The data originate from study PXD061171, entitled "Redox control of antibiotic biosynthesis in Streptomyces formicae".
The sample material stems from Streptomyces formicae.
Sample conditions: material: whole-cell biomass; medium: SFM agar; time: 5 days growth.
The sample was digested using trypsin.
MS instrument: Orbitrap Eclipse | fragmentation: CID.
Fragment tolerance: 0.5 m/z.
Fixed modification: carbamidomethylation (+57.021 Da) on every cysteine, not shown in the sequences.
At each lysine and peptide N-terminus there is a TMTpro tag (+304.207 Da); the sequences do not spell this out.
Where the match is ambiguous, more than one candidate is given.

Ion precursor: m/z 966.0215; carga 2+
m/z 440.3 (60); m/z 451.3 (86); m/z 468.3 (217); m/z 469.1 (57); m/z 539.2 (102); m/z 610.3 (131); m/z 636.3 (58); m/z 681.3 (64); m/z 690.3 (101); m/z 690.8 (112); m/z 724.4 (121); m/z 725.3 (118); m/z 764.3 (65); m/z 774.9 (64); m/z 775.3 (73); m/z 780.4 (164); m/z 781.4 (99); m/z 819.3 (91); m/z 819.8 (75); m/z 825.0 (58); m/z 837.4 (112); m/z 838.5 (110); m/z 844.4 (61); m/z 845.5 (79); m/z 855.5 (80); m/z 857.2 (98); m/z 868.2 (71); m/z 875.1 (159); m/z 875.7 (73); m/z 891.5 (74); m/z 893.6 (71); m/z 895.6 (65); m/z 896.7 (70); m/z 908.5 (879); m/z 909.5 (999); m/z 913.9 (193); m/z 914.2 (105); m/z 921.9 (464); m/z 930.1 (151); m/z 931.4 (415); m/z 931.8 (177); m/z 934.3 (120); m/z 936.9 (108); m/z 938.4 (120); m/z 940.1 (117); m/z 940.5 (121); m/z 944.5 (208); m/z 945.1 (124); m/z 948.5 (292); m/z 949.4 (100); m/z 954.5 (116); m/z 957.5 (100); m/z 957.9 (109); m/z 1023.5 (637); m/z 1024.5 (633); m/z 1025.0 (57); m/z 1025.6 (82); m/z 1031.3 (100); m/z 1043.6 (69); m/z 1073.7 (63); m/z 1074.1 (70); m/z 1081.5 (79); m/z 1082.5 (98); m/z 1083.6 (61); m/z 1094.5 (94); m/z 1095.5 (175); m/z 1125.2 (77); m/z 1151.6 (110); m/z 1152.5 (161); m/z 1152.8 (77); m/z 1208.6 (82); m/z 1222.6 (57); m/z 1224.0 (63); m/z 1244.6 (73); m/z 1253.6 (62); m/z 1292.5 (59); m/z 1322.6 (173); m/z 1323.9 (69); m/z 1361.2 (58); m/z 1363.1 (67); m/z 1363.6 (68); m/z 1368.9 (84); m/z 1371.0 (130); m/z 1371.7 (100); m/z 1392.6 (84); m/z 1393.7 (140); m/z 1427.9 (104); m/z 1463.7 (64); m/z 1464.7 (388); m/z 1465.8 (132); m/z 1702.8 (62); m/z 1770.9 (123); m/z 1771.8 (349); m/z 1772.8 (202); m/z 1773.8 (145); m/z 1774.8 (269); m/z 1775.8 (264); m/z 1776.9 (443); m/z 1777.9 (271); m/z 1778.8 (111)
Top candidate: YAANLADGAPFTFLR (prob. 99%)
Modifications: only the fixed ones
Share of listed intensity explained: 20%
Bonds covered: 7 of 14
Precursor neutral mass: 1930.028 Da
Order not fixed by the main ion series: D7-A9, P10-R15
Annotated peaks:
- 440.3: a1
- 468.3: b1
- 469.1: b1 13C
- 539.2: b2
- 610.3: b3
- 724.4: b4
- 780.4: y6
- 781.4: y6 13C
- 837.4: b5
- 908.5: y8 or b6
- 1023.5: y9
- 1094.5: y10
- 1151.6: b9
- 1392.6: y13
- 1463.7: y14